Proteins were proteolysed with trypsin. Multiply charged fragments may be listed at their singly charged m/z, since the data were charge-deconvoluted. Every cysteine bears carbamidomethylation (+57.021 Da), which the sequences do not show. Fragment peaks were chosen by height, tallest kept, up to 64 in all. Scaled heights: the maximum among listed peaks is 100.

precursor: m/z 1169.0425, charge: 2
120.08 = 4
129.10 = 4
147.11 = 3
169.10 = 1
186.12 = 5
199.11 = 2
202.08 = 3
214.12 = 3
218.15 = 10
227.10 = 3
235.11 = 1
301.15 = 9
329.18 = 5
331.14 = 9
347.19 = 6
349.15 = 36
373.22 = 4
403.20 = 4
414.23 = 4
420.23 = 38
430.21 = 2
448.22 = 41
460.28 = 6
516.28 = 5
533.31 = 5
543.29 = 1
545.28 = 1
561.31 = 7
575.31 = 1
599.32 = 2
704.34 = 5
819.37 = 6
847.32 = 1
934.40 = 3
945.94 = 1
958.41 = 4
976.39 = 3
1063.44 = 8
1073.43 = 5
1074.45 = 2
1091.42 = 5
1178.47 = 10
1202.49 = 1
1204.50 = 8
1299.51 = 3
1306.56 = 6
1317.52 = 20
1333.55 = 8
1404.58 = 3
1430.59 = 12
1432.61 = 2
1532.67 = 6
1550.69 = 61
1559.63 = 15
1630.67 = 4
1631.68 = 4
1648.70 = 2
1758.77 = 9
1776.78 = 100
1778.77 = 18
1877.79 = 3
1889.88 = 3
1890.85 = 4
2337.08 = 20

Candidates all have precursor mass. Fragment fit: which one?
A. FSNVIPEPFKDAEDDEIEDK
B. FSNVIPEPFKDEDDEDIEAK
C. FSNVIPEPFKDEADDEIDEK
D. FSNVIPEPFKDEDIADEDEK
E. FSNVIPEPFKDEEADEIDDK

Option B, FSNVIPEPFKDEDDEDIEAK. b and y ions matched to peaks: 11 for A, 19 for B, 12 for C, 13 for D and 12 for E.

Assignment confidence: almost certain
Annotation:
147.11  y1
218.15  y2
347.19  y3
460.28  y4
575.31  y5
704.34  y6
819.37  y7
934.40  y8
1063.44  y9
1178.47  y10
1306.56  y11
1550.69  y13
1776.78  y15
1889.88  y16
235.11  b2
349.15  b3
448.22  b4
561.31  b5
1877.79  b16
129.10  y1-H2O
329.18  y3-H2O
1532.67  y13-H2O
1758.77  y15-H2O
331.14  b3-H2O
430.21  b4-H2O
543.29  b5-H2O
420.23  a4
533.31  a5
2337.08  precursor
186.12  int NV-CO
199.11  int PE-CO
202.08  int SN
214.12  int NV
227.10  int PE
301.15  int SNV
373.22  int PFK
414.23  int SNVI
599.32  int PEPFK
120.08  imm(F)